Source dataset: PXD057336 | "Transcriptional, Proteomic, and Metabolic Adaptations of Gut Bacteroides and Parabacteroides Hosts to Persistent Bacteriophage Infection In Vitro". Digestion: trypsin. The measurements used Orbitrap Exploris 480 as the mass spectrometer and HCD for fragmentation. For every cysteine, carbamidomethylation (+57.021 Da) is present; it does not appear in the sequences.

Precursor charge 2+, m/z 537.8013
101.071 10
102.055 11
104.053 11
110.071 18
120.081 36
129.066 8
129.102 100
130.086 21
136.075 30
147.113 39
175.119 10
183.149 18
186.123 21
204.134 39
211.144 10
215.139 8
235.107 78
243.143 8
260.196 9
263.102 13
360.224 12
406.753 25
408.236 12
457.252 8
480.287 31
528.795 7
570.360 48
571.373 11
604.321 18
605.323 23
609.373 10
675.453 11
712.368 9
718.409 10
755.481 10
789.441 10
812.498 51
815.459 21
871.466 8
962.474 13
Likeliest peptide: DFGGKPIGVGK, 99%
Modified residues: none
Elemental formula: C49H79N13O14
Calculated monoisotopic mass: 1073.5869 Da
Error: +1.0 ppm
Intensity explained: 68%
Cleavages seen: 7 of 10
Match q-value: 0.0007
Protein match: Glutamate 5-kinase (proB, A0A139KUG3)
Taxon: Bacteroides intestinalis
Stretches of unproven order: G4-K5, P6-I7, G8-V9
Annotation:
101.071 10 unknown
102.055 11 unknown
104.053 11 unknown
110.071 18 unknown
120.081 36 immonium F
129.066 8 unknown
129.102 100 y1-H2O
130.086 21 y1-NH3
136.075 30 unknown
147.113 39 y1
175.119 10 unknown
183.149 18 int. PI-CO
186.123 21 y2-H2O
204.134 39 y2
211.144 10 int. PI
215.139 8 unknown
235.107 78 a2
243.143 8 int. GGK
260.196 9 unknown
263.102 13 b2
360.224 12 y4
406.753 25 y9 2+
408.236 12 unknown
457.252 8 unknown
480.287 31 y10 2+
528.795 7 parent-H2O 2+
570.360 48 y6
571.373 11 unknown
604.321 18 unknown
605.323 23 unknown
609.373 10 unknown
675.453 11 unknown
712.368 9 unknown
718.409 10 unknown
755.481 10 y8
789.441 10 unknown
812.498 51 y9
815.459 21 unknown
871.466 8 b9
962.474 13 unknown